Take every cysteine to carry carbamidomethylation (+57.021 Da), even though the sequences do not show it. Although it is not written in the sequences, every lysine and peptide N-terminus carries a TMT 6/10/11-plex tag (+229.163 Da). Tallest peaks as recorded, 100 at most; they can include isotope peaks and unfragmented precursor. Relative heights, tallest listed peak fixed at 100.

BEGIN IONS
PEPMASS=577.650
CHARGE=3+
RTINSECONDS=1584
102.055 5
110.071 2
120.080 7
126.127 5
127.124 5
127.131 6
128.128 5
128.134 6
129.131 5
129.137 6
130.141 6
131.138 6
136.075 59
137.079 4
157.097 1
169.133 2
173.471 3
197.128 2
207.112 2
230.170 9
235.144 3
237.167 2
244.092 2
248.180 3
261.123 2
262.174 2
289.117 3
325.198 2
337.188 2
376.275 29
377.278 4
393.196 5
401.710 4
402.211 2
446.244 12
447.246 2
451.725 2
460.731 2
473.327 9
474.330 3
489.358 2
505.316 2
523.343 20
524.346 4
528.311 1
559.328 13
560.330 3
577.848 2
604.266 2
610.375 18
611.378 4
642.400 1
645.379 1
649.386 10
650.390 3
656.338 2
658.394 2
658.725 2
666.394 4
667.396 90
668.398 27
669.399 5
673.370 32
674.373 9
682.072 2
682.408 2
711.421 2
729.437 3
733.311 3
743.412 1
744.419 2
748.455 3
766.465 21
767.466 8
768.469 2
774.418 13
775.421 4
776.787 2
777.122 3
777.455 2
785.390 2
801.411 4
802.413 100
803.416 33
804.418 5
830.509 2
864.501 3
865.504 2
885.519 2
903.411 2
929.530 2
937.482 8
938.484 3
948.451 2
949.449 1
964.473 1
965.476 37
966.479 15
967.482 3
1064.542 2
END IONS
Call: TDLNEYVGSFK, 99%
Monoisotopic mass: 1729.9292 Da | Backbone bonds with an ion: 9 of 10 | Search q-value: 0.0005 | Organism: Chaetomium thermophilum | Precursor neutral mass: 1729.928 Da
Labelled peaks: 376.275 y1 | 523.343 y2 | 262.174 y2++ | 610.375 y3 | 667.396 y4 | 766.465 y5 | 929.530 y6 | 446.244 b2 | 559.328 b3 | 673.370 b4 | 802.413 b5 | 965.476 b6 | 1064.542 b7 | 649.386 y4-H2O | 325.198 y4-H2O++ | 748.455 y5-H2O | 656.338 b4-NH3 | 785.390 b5-NH3 | 948.451 b6-NH3 | 645.379 a4 | 774.418 a5 | 937.482 a6 | 157.097 internal VG | 244.092 internal NE | 102.055 Imm-E | 120.080 Imm-F | 136.075 Imm-Y | 230.170 tag ion | 126.127 tag reporter | 127.124 tag reporter | 127.131 tag reporter | 128.128 tag reporter | 128.134 tag reporter | 129.131 tag reporter | 129.137 tag reporter | 130.141 tag reporter | 131.138 tag reporter | 137.079 Imm-Y isotope | 377.278 y1 isotope | 447.246 b2 isotope | 524.346 y2 isotope | 560.330 b3 isotope | 611.378 y3 isotope | 650.390 y4-H2O isotope | 668.398 y4 isotope | 669.399 y4 2nd isotope | 674.373 b4 isotope | 767.466 y5 isotope | 768.469 y5 2nd isotope | 775.421 a5 isotope | 803.416 b5 isotope | 804.418 b5 2nd isotope | 938.484 a6 isotope | 949.449 b6-NH3 isotope | 966.479 b6 isotope | 967.482 b6 2nd isotope

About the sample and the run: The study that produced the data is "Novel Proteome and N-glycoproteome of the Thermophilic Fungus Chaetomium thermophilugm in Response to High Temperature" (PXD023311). Sample source (organism): Thermochaetoides thermophila. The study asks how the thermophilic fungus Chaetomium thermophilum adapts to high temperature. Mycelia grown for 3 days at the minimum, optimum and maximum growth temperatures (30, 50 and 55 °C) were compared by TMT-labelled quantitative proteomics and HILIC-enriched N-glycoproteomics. Conditions of this sample: strain: CGMCC 3.17990; material: mycelium; medium: CCM medium; time: 3 days growth; temperature: 30, 50 and 55 °C mixed in one TMT set; fraction: 5. Digestion enzyme: trypsin. MS2 spectra: HCD, acquired on Q Exactive Plus.